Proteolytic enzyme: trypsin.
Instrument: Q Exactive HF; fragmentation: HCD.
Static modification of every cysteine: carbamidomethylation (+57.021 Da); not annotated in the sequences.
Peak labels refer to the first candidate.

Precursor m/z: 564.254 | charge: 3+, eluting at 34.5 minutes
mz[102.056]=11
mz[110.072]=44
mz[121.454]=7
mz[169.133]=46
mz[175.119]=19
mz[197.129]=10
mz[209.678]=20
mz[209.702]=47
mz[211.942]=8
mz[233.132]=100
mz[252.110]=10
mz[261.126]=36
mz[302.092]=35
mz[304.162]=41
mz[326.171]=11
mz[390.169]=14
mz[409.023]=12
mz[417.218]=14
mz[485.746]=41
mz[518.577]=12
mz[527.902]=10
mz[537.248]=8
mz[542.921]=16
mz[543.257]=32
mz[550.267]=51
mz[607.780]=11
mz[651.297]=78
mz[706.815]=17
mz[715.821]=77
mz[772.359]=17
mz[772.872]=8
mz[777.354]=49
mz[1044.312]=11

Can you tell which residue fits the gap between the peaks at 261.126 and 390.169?
Here the gap is 129.043, a match for glutamate (E) with its residue mass of 129.043.

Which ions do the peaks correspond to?
175.119 is y1 +R | 304.162 is y2 +E | 417.218 is y6^2 | 485.746 is y7^2 +H | 550.267 is y8^2 +E | 607.780 is y9^2 +D | 651.297 is y10^2 +S | 715.821 is y11^2 +E | 772.359 is y12^2 +L | 261.126 is b2 +M(ox)L | 390.169 is b3 +E | 706.815 is y11-18^2 | 197.129 is b2-64 | 326.171 is b3-64 | 233.132 is a2 | 542.921 is parent-64^3 | 102.056 is immonium E | 110.072 is immonium H

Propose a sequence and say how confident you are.
1. M(ox)LESDEHPFREER (secure)